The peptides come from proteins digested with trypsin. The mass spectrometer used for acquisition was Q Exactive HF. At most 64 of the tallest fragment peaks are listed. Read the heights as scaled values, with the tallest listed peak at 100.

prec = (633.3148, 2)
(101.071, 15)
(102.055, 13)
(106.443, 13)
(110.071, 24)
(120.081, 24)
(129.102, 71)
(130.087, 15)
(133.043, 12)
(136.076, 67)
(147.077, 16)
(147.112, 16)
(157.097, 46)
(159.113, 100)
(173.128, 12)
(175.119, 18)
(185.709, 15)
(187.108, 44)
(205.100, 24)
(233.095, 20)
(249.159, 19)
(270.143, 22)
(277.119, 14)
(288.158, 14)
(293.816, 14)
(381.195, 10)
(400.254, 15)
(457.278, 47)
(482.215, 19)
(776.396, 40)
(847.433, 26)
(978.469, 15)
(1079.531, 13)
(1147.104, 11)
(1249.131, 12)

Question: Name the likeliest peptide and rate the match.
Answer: SVTMASTMGPGVK
Assignment confidence: confident, 99%

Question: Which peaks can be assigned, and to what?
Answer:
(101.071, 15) [unassigned]
(102.055, 13) [unassigned]
(106.443, 13) [unassigned]
(110.071, 24) [unassigned]
(120.081, 24) [unassigned]
(129.102, 71) [y1-H2O]
(130.087, 15) [y1-NH3]
(133.043, 12) [unassigned]
(136.076, 67) [unassigned]
(147.077, 16) [unassigned]
(147.112, 16) [y1]
(157.097, 46) [int GV]
(159.113, 100) [a2]
(173.128, 12) [unassigned]
(175.119, 18) [unassigned]
(185.709, 15) [unassigned]
(187.108, 44) [b2]
(205.100, 24) [int TM-CO]
(233.095, 20) [int TM]
(249.159, 19) [unassigned]
(270.143, 22) [b3-H2O]
(277.119, 14) [unassigned]
(288.158, 14) [b3]
(293.816, 14) [unassigned]
(381.195, 10) [unassigned]
(400.254, 15) [y4]
(457.278, 47) [y5]
(482.215, 19) [unassigned]
(776.396, 40) [y8]
(847.433, 26) [y9]
(978.469, 15) [y10]
(1079.531, 13) [y11]
(1147.104, 11) [unassigned]
(1249.131, 12) [unassigned]

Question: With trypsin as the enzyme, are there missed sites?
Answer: No missed sites.

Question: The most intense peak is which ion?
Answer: Ion: a2. m/z: 159.113. Corresponds to the first 2 residues (SV), charge 1+, minus CO.